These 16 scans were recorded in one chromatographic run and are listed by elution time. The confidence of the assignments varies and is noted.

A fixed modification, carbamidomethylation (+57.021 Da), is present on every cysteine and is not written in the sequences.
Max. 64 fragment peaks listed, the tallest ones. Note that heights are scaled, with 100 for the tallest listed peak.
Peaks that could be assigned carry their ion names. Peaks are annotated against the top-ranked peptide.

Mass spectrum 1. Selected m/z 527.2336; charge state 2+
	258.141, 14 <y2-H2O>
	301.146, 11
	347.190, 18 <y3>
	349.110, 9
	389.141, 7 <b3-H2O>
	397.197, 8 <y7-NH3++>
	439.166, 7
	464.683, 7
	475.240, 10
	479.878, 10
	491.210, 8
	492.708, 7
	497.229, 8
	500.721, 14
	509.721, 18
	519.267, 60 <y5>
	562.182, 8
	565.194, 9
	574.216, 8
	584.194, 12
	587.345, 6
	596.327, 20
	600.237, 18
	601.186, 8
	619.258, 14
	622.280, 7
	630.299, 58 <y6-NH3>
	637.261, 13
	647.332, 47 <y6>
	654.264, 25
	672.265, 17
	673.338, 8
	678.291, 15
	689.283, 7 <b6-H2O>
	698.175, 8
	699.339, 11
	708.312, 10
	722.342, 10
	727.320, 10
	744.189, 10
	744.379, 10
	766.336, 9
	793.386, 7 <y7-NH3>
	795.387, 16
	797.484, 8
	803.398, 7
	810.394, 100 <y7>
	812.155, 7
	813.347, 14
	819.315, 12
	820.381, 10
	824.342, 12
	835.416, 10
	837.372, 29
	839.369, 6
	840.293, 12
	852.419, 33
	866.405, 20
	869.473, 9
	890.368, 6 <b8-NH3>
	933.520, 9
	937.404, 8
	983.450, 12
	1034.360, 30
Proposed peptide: ENYQTAAEK
Assignment confidence: 55%
Observed mass: 1052.453 Da

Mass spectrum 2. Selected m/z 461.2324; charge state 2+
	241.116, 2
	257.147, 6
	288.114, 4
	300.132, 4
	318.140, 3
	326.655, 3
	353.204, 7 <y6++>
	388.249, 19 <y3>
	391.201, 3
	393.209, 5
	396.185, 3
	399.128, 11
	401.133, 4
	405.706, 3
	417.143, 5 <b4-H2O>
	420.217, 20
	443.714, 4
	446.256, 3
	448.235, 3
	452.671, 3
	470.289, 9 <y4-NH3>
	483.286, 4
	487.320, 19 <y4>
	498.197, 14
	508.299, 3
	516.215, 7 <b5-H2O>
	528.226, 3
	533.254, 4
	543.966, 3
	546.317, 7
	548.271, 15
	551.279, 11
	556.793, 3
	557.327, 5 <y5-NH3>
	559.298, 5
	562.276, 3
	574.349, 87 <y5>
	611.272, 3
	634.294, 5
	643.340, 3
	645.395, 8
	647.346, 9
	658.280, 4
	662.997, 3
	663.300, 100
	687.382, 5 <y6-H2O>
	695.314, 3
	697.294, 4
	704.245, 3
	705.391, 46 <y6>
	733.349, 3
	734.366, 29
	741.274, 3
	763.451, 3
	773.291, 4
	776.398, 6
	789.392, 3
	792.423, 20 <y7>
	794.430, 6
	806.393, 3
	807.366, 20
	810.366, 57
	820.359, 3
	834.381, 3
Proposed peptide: ESMSVIQK
Assignment confidence: 90%
Modified residues: none; Calculated mass: 920.4637 Da; Matched intensity: 34%; Backbone bonds with an ion: 5 of 7; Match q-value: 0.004; From protein: Pyrroline-5-carboxylate reductase (PDIGIT_LOCUS10743, A0A9W4UKG8); Observed mass: 920.450 Da

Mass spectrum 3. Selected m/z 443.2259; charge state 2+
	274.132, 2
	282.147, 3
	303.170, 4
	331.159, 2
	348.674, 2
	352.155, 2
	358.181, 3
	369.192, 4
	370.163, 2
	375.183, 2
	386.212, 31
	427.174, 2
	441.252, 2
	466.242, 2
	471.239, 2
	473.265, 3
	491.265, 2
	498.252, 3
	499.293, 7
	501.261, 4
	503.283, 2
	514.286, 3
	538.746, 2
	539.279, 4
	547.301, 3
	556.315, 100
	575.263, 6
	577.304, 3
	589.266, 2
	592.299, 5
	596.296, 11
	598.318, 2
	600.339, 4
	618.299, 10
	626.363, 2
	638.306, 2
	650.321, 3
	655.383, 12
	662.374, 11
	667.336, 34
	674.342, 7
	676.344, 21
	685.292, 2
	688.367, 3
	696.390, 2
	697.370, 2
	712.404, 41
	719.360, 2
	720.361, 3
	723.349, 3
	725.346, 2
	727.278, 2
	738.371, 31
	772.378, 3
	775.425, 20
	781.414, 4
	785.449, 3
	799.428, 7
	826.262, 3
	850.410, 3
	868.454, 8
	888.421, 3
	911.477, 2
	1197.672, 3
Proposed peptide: no confident match
Observed mass: 884.437 Da

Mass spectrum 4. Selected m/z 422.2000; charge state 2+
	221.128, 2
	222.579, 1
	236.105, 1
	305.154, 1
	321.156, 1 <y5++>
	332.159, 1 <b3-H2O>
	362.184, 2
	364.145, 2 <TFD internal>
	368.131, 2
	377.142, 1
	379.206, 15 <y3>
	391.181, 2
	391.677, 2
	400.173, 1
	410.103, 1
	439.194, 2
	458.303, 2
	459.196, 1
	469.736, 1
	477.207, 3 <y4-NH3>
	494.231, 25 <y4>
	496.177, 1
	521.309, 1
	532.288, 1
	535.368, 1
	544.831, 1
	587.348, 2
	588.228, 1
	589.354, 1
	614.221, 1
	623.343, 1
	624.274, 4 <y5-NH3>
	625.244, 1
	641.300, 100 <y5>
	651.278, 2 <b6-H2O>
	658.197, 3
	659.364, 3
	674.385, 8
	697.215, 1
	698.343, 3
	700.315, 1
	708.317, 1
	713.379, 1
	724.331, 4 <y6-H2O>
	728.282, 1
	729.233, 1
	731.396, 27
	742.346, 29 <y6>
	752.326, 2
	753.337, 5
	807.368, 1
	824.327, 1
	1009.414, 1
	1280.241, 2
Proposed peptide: TTFDGFR
Assignment confidence: 90%
Modified residues: none; Calculated mass: 842.3923 Da; Matched intensity: 64%; Backbone bonds with an ion: 4 of 6; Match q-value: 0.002; From protein: Mitochondrial phosphate carrier protein 2 (PDIGIT_LOCUS2188, A0A9W4U687); Observed mass: 842.385 Da

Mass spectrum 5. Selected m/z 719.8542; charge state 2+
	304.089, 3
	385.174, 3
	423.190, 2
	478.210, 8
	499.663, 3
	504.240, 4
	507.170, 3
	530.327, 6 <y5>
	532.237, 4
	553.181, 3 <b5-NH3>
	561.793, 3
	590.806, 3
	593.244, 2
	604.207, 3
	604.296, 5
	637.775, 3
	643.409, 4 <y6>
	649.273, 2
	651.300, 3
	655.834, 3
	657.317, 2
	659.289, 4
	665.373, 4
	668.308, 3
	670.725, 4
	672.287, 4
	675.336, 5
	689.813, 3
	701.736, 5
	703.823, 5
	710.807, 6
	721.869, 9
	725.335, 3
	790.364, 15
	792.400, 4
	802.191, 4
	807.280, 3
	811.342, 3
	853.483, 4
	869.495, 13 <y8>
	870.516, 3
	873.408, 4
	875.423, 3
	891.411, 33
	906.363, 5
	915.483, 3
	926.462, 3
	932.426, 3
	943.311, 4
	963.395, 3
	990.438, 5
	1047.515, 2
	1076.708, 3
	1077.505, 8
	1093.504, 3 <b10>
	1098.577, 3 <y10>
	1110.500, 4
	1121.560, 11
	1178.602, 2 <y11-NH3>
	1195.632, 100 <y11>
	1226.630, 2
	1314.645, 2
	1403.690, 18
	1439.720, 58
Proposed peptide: ENPNDPELLAQAK
Assignment confidence: 75%
Observed mass: 1437.694 Da
Another precursor seems to contribute: ESFSVTDSAQDVR [z=2] - y6 = 675.336; y7 = 790.364; y8 = 891.411; y10 = 1077.505

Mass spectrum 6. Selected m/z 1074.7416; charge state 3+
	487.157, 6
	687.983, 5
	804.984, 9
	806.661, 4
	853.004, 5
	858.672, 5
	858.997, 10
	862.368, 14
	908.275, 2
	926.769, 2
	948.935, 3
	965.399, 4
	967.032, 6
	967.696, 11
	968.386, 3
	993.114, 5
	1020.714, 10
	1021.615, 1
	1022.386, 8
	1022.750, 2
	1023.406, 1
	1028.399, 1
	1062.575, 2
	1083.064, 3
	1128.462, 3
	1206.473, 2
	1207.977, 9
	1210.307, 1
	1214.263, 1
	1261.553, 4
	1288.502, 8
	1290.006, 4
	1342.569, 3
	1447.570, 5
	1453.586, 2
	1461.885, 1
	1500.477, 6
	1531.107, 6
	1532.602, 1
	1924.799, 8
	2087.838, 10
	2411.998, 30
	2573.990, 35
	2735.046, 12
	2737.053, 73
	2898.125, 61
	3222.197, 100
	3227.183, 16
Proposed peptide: unknown
Observed mass: 3221.203 Da

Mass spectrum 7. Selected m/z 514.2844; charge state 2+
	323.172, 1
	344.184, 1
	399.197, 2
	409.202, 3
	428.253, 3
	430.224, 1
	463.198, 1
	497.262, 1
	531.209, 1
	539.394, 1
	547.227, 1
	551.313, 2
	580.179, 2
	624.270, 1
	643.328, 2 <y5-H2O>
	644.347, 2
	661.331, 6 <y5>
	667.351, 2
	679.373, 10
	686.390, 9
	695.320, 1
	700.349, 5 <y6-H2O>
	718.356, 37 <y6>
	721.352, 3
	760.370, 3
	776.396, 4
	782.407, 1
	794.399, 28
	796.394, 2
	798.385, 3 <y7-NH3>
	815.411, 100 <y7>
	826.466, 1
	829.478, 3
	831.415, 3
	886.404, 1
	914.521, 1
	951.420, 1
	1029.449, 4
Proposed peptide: VIPGSVNWR
Assignment confidence: 40%
Observed mass: 1026.554 Da

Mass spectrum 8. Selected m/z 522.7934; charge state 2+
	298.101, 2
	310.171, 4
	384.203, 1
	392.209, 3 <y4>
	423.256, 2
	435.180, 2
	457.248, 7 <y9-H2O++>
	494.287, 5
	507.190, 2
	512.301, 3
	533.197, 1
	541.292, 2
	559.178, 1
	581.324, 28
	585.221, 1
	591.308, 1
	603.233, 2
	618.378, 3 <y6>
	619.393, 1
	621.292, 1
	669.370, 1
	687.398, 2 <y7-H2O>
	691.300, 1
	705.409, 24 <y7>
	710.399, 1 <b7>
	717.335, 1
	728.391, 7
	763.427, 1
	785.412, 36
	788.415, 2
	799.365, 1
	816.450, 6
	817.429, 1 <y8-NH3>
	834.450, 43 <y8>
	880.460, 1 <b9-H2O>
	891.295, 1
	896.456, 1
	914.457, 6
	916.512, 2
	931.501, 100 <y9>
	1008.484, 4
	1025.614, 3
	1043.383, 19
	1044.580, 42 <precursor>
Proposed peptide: LPESLLGSTK
Assignment confidence: 95%
Modified residues: none; Calculated mass: 1043.5863 Da; Matched intensity: 60%; Backbone bonds with an ion: 6 of 9; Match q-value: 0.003; From protein: protein disulfide-isomerase (PDIGIT_LOCUS2047, A0A9W4U614); Observed mass: 1043.572 Da
Another precursor seems to contribute: EEGFSALYK [z=2] - y2 = 310.171; y3 = 423.256; y5 = 581.324; y6 = 728.391; y7 = 785.412; y8 = 914.457

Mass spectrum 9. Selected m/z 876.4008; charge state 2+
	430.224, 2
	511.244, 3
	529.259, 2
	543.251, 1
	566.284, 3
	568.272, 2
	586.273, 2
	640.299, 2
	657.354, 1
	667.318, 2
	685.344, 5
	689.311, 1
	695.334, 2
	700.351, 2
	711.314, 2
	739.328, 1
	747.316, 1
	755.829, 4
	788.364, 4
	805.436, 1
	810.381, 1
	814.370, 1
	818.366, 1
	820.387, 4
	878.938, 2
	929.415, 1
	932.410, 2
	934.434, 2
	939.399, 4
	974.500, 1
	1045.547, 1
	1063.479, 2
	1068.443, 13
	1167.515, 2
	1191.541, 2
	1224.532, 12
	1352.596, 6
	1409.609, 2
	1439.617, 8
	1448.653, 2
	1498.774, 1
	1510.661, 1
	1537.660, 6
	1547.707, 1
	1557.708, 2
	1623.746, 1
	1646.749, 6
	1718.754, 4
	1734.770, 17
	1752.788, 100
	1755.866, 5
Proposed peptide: no confident match
Observed mass: 1750.787 Da
Some peaks fit a peptide that may have been co-isolated: ELASQGVEDEEYDIR [z=2] - b5 = 529.259; y5 = 695.334; b9 = 929.415; y7 = 939.399; y8 = 1068.443; y9 = 1167.515; y10 = 1224.532; y11 = 1352.596; y13 = 1510.661; y14 = 1623.746

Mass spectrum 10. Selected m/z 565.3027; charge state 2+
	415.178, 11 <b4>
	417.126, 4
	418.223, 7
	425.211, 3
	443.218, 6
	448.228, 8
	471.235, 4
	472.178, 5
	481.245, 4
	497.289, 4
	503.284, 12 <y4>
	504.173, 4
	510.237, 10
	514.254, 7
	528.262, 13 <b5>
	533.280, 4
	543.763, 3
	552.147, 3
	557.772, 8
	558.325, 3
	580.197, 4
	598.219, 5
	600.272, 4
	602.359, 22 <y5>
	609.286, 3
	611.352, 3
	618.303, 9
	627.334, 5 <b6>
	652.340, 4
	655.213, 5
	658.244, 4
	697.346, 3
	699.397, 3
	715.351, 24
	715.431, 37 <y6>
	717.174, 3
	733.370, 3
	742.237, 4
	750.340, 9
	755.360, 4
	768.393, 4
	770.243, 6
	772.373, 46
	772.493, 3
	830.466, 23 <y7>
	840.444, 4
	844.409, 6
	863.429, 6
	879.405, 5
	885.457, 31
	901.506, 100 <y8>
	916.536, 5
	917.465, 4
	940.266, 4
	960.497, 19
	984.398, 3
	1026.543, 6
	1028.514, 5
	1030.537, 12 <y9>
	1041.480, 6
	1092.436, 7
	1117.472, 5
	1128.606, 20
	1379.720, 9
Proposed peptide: VEADLVSQIR
Assignment confidence: 85%
Modified residues: none; Calculated mass: 1128.6139 Da; Matched intensity: 38%; Backbone bonds with an ion: 6 of 9; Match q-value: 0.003; From protein: Vacuolar protein sorting-associated protein 51 homolog (PDIGIT_LOCUS12194, A0A9W4UN70); Observed mass: 1128.591 Da

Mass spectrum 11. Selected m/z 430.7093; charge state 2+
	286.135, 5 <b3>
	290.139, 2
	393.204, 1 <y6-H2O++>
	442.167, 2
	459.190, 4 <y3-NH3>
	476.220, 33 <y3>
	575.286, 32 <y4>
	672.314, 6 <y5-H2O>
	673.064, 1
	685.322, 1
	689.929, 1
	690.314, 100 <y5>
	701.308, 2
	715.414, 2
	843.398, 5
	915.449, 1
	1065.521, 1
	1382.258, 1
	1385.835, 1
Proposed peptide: GLDVWDR
Assignment confidence: 70%
Observed mass: 859.404 Da

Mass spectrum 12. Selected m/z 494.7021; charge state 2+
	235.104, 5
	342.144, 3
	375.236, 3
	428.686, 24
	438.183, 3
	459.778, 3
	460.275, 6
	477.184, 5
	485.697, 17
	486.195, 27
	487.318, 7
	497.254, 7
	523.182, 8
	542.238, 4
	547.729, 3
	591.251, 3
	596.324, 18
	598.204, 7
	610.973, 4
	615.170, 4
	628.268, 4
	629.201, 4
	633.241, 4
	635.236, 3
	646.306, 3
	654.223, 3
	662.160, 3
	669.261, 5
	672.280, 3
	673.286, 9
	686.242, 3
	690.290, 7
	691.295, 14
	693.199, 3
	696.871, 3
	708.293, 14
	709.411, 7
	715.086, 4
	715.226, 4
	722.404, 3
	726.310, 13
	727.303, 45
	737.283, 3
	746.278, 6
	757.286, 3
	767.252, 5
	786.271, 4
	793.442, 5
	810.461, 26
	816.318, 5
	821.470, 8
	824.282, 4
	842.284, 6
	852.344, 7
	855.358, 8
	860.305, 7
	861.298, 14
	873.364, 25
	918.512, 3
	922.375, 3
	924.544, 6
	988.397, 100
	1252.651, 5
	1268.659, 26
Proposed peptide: unknown
Observed mass: 987.390 Da

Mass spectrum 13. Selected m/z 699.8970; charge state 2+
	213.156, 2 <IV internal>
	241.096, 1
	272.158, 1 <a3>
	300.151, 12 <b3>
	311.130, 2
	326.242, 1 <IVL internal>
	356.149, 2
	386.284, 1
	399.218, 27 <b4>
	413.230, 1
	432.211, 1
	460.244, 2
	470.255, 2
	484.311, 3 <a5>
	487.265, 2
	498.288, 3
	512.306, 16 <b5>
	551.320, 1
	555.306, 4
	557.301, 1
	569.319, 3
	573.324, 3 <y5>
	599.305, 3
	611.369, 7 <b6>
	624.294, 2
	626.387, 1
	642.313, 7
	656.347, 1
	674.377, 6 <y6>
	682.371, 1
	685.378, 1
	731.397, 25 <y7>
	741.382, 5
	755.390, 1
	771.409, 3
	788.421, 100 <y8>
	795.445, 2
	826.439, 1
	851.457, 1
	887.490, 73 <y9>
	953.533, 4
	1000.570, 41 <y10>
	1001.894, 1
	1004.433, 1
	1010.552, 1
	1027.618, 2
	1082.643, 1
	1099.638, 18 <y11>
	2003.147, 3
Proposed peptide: DAIVLVGGTQQAVK
Assignment confidence: 90%
Modified residues: none; Calculated mass: 1397.7878 Da; Matched intensity: 83%; Backbone bonds with an ion: 7 of 13; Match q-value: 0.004; From protein: ER membrane protein complex subunit 1 (PDIGIT_LOCUS14201, A0A9W4XRJ9); Observed mass: 1397.779 Da

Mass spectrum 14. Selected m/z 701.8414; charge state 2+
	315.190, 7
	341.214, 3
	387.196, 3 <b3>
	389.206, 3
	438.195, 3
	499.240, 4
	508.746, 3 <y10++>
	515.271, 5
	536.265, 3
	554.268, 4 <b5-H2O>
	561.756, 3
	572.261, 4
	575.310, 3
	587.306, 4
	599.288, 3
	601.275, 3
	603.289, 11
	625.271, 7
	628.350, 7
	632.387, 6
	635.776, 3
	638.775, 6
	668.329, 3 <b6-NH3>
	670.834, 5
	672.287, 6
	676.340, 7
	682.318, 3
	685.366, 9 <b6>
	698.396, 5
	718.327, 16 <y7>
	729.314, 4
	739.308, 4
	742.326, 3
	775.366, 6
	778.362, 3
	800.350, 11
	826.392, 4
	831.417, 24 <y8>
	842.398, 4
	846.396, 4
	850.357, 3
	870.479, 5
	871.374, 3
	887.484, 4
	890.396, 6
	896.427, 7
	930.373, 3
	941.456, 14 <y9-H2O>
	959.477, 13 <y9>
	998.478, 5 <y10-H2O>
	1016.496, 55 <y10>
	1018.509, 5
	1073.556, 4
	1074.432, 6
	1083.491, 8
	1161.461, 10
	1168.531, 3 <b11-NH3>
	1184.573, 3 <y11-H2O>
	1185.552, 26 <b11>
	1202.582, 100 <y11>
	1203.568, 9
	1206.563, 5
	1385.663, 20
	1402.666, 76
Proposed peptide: SIWGQLDSSNPAK
Assignment confidence: 90%
Modified residues: none; Calculated mass: 1401.6888 Da; Matched intensity: 46%; Backbone bonds with an ion: 6 of 12; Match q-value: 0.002; From protein: Peptidyl-prolyl cis-trans isomerase (PDIGIT_LOCUS12938, A0A9W4UQ23); Observed mass: 1401.668 Da

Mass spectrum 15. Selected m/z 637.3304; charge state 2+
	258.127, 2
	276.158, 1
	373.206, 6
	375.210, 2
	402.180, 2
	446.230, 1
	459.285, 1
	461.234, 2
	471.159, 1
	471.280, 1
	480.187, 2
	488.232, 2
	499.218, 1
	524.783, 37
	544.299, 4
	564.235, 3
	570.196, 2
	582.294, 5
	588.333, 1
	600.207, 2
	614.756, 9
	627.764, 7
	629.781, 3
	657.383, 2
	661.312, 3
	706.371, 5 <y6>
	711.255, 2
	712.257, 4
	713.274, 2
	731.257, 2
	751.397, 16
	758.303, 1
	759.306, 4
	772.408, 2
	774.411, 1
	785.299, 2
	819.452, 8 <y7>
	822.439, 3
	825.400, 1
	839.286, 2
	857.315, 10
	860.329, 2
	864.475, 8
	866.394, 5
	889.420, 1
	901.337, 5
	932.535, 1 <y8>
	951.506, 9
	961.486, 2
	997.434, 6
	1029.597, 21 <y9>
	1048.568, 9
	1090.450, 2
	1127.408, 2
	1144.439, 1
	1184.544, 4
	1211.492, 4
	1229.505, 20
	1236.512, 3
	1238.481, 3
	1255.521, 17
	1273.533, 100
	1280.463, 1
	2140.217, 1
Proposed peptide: DEPIISTELTR
Assignment confidence: 75%
Observed mass: 1272.646 Da

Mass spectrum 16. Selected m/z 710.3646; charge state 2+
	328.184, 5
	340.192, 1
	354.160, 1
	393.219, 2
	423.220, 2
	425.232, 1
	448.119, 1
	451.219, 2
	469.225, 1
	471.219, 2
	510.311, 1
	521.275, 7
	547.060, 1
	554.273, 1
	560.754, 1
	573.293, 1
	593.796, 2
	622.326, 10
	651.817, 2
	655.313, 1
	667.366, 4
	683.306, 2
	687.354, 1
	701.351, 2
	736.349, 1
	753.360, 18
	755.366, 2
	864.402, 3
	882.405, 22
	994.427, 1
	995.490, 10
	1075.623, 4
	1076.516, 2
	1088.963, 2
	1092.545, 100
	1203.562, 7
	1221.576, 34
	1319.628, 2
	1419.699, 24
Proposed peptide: no peptide assigned
Observed mass: 1418.715 Da

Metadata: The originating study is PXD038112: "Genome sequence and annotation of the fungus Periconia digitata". Sample from Periconia digitata. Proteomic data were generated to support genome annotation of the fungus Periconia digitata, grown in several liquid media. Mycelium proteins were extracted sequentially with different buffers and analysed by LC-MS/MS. The digest was prepared with trypsin. Data were collected on timsTOF Pro.